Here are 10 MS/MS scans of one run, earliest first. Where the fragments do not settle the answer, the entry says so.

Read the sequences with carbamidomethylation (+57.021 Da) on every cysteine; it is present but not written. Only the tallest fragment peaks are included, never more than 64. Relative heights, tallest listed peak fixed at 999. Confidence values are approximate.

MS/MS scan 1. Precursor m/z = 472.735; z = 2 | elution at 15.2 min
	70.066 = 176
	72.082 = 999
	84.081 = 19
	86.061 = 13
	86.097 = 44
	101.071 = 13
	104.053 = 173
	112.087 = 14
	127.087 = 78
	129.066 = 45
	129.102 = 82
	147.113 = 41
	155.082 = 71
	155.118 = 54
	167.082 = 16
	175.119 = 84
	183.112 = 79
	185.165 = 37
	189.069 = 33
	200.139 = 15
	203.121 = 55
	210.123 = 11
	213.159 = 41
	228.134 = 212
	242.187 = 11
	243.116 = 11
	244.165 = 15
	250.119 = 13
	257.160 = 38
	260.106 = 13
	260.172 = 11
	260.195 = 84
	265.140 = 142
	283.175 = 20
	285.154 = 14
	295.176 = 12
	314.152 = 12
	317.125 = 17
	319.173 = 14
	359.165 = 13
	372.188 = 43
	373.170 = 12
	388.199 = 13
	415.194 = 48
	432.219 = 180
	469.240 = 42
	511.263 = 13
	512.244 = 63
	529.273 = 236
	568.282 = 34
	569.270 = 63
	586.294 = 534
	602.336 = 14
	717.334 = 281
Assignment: AGVMGPP[Oxidation]GSR
ID confidence: 0.75
Could also be: none
Fragment matches: V immonium (72.082) | y6 (586.294) | y7 (717.334) | y5 (529.273) | b3 (228.134) | y4 (432.219) | P immonium (70.066) | M immonium (104.053) | y5++ (265.140) | y1 (175.119) | int(GP-CO) (127.087) | int(GP) (155.082) | y5-NH3 (512.244) | y6-NH3 (569.270) | y4-NH3 (415.194) | b2 (129.066) | y6-H2O (568.282) | int(MG) (189.069) | a3 (200.139) | y3 (319.173) | R-NH3 immonium (112.087) | y5-H2O (511.263) | a2 (101.071) | b3-H2O (210.123)

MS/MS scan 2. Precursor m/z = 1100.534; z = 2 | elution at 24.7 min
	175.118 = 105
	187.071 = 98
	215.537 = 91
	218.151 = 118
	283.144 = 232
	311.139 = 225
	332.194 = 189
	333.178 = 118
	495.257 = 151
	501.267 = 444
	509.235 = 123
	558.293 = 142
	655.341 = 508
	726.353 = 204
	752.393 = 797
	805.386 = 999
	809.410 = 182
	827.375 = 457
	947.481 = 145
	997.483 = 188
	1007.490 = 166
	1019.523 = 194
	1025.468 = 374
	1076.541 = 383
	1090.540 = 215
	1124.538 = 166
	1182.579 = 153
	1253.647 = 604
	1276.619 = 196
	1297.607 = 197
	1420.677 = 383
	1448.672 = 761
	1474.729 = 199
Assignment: GETGPAGRP[Oxidation]GEVGPP[Oxidation]GPPGPAGEK
ID confidence: 0.35
Could also be: none
Fragment matches: y8 (752.393) | b16 (1448.672) | y7 (655.341) | y5 (501.267) | a16 (1420.677) | y12 (1076.541) | b11 (1025.468) | b8 (726.353) | y16 (1474.729) | y11 (1019.523) | y9 (809.410) | b12 (1124.538) | y22++ (1007.490) | y6 (558.293) | int(PGPAGE) (509.235) | y3 (333.178) | b2 (187.071)

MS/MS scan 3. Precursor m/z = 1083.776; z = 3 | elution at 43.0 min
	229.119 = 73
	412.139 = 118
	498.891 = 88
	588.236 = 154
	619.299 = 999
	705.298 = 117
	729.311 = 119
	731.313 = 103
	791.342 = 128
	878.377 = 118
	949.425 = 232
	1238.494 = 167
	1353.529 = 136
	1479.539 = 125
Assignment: CNHGFILSHNNDCIDVDECASGN[Deamidated]GNLCR
ID confidence: 0.90
Could also be: none
Fragment matches: y5 (619.299) | y9 (949.425) | y11 (1238.494) | y12 (1353.529) | y7 (791.342) | b6 (729.311) | b3 (412.139) | y8 (878.377) | b12++ (705.298) | int(ID) (229.119)

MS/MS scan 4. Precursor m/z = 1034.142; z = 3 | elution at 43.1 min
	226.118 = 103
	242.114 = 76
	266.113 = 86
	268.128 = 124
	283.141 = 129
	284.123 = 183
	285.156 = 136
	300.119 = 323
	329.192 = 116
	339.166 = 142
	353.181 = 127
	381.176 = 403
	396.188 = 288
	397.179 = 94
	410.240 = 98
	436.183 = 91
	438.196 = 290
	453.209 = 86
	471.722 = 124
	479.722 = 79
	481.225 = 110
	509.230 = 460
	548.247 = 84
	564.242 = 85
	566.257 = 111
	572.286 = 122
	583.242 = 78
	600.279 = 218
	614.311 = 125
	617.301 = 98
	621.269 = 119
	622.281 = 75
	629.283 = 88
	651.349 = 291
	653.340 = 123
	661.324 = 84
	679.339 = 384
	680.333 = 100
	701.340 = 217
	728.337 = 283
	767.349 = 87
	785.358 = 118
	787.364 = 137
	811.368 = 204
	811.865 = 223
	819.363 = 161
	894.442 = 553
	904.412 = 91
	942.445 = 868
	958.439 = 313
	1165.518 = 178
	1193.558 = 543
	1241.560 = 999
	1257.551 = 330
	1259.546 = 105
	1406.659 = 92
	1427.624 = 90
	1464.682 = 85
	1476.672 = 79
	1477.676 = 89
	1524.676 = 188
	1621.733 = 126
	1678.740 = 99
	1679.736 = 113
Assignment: GLP[Oxidation]GPP[Oxidation]GAP[Oxidation]GPQGFQGP[Oxidation]PGEP[Oxidation]GEP[Oxidation]GASGPMGPR
ID confidence: 0.30
Could also be: none
Fragment matches: y13 (1241.560) | y10 (942.445) | int(P[Oxidation]GPP[Oxidation]) (381.176) | b8 (679.339) | int(GEP[Oxidation]) (300.119) | a8 (651.349) | int(P[Oxidation]GPP[Oxidation]G) (438.196) | int(P[Oxidation]GPQ) (396.188) | int(P[Oxidation]GPQGF) (600.279) | y7 (701.340) | y16 (1524.676) | int(PGE) (284.123) | y17++ (819.363) | int(PP[Oxidation]GA) (339.166) | int(GPQ) (283.141) | y6 (614.311) | int(P[Oxidation]GP) (268.128) | y10++ (471.722) | y3 (329.192) | b15 (1406.659) | y15 (1427.624) | int(P[Oxidation]GPQG) (453.209) | int(PGE-H2O) (266.113) | b8-H2O (661.324) | int(P[Oxidation]GA) (242.114)

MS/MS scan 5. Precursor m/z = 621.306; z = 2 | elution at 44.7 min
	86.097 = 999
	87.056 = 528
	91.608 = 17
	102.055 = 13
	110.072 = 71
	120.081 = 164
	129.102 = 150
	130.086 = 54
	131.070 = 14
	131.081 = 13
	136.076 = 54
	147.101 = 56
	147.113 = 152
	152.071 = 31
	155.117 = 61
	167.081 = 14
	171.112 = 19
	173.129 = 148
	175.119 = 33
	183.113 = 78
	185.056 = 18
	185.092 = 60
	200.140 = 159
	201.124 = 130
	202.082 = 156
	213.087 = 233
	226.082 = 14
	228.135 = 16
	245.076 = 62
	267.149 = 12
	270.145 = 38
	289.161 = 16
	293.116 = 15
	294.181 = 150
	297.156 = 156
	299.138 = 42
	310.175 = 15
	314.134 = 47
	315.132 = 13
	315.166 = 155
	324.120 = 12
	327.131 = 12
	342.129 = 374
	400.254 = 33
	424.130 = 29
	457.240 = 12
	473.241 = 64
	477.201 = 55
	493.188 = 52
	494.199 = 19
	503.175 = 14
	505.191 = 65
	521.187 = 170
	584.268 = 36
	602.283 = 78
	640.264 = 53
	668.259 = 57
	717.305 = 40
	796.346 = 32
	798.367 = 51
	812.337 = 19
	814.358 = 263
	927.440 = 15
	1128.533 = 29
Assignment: no reliable match

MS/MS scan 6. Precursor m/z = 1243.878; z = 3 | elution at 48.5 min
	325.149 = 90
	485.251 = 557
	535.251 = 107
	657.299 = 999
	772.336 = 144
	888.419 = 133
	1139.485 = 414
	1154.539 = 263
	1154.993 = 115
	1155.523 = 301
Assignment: GP[Oxidation]QGHQGPAGPPGP[Oxidation]PGPP[Oxidation]GPP[Oxidation]GVSGGGYDFGYDGDFYR
ID confidence: 0.10
Could also be: GP[Oxidation]QGHQGPAGPPGPP[Oxidation]GP[Oxidation]P[Oxidation]GPPGVSGGGYDFGYDGDFYR - 0.10; GPQGHQGPAGPP[Oxidation]GP[Oxidation]PGP[Oxidation]P[Oxidation]GPPGVSGGGYDFGYDGDFYR - 0.10
The peaks do not settle the modification site.
Fragment matches (best match): y5 (657.299) | y3 (485.251) | y9 (1139.485) | b13 (1154.539) | y6 (772.336) | y22++ (1154.993) | int(P[Oxidation]PGPP[Oxidation]G) (535.251)

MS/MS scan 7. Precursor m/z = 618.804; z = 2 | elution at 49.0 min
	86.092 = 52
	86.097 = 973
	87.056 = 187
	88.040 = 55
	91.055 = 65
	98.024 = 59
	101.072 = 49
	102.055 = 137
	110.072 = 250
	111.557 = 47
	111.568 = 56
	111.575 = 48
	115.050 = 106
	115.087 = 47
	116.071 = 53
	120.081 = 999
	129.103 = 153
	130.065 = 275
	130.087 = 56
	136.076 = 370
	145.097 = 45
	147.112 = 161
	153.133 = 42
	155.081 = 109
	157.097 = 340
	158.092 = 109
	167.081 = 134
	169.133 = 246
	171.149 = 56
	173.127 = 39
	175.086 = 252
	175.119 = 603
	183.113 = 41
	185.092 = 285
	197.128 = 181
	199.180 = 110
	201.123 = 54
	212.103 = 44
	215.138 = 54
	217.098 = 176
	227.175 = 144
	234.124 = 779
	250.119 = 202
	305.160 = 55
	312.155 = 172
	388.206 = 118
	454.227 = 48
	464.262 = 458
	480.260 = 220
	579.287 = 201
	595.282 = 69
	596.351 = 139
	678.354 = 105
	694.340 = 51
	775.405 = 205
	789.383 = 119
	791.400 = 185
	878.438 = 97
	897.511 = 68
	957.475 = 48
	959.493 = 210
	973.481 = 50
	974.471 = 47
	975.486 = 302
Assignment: NFPSP[Oxidation]VDAAFR
ID confidence: 0.40
Could also be: NFP[Oxidation]SPVDAAFR - 0.25
The peaks do not settle the modification site.
Fragment matches (best match): F immonium (120.081) | a2 (234.124) | y1 (175.119) | y4 (464.262) | y9 (975.486) | y5 (579.287) | a1 (87.056) | y7 (791.400) | y1-NH3 (158.092) | y6 (678.354) | y8 (878.438) | D immonium (88.040) | y2-NH3 (305.160) | y9-H2O (957.475)

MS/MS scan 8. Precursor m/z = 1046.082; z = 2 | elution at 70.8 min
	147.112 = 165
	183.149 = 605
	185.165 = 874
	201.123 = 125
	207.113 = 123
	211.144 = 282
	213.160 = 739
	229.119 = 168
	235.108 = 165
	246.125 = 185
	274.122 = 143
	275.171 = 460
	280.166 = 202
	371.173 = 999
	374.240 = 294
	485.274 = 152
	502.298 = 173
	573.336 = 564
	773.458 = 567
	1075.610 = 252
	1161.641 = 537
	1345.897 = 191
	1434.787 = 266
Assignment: VLFSPICLSTSLSLAQVGAK
ID confidence: 0.90
Could also be: none
Fragment matches: int(PIC) (371.173) | a2 (185.165) | b2 (213.160) | int(PI-CO) (183.149) | y8 (773.458) | y6 (573.336) | y12 (1161.641) | y3 (275.171) | y4 (374.240) | int(PI) (211.144) | int(IC-CO) (246.125) | y5 (502.298) | int(FS) (235.108) | y1 (147.112) | y5-NH3 (485.274) | int(IC) (274.122) | y2-NH3 (201.123) | int(FS-CO) (207.113)

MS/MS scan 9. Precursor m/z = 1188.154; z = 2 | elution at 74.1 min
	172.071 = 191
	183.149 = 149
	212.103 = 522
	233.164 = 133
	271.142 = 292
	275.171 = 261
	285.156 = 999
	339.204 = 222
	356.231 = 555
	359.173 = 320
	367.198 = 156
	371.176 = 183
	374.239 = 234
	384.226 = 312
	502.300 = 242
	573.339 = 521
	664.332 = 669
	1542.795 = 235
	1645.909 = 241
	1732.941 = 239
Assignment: LGNVLFSPICLSTSLSLAQVGAK
ID confidence: 0.90
Could also be: none
Fragment matches: b3 (285.156) | y4-H2O (356.231) | y6 (573.339) | b4 (384.226) | int(GNV) (271.142) | y3 (275.171) | y5 (502.300) | y4 (374.239) | int(GN) (172.071) | int(PIC) (371.176) | b4-NH3 (367.198)

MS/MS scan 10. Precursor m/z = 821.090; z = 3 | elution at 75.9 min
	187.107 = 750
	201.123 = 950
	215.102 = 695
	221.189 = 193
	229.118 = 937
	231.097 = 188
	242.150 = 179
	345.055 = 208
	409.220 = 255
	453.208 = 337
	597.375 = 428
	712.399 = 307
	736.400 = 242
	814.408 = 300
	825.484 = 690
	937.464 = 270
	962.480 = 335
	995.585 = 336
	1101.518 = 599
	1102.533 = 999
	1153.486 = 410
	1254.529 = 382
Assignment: VETELQGVCDTVLGLLDSHLIK, carrying a sodium ion in place of a proton (+21.982 Da) at an undetermined site
ID confidence: 0.40
Could also be: none
Fragment matches: a2 (201.123) | b2 (229.118) | y7 (825.484) | b20++ (1101.518) | y5 (597.375) | b10 (1153.486) | b11 (1254.529) | int(LDSH) (453.208) | y9 (995.585) | y6 (712.399) | int(ET) (231.097) | int(LQ) (242.150)

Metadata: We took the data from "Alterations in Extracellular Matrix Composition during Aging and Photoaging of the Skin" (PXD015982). The material is from Homo sapiens. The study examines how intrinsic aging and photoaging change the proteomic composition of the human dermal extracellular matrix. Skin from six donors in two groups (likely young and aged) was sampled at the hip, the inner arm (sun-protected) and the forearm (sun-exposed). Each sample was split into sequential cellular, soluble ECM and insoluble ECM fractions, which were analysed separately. Conditions of this sample: material: skin, inner arm (sun-protected); extract: cellular fraction (NaCl/CHAPS). The protease used was trypsin. For these measurements the instrument was LTQ Orbitrap Velos.